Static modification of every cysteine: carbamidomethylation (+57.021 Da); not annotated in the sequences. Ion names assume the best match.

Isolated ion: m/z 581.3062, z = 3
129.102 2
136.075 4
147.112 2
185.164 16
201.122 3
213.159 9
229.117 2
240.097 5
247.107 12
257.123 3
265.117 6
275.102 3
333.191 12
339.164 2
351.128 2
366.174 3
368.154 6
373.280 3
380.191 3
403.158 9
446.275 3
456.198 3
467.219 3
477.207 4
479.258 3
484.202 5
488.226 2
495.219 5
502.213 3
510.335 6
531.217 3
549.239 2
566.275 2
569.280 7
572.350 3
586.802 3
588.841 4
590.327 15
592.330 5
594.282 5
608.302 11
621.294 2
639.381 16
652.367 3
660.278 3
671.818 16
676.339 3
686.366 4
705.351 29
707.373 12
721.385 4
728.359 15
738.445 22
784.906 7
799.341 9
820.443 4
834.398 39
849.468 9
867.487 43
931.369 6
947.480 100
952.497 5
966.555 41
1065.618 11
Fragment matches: y1-H2O 129.102, imm. Y 136.075, y1 147.112, a2 265.117, b2-H2O 275.102, int VEH 366.174, y3 373.280, int EHL 380.191, b3-H2O 403.158, int VEHL 479.258, int EVEH 495.219, y4 510.335, b4-H2O 531.217, b4 549.239, y10-NH3 2+ 588.841, y5 639.381, y11-H2O 2+ 652.367, y6 738.445, y7-H2O 849.468, y7 867.487, y8 966.555, y9 1065.618
Best match: EYQQQVVEVEHLLK - 99%
Modifications: none
Elemental formula: C78H124N20O25
Share of listed intensity explained: 33%
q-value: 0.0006
Source protein: Clp R domain-containing protein (PPAR00522_LOCUS20450, A0A7S0YRK3)
Location: 124-137
Residues the ladder does not order: E1-Q4

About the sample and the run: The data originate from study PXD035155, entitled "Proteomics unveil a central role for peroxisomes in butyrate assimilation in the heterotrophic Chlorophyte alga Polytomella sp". Sample organism: Polytomella sp. SAG 198.80. Sample details: strain: SAG 198.80; material: cells; medium: HBP medium with butyrate (1 gC/L); time: exponential growth phase. The digestion used trypsin. Spectra from Q Exactive HF.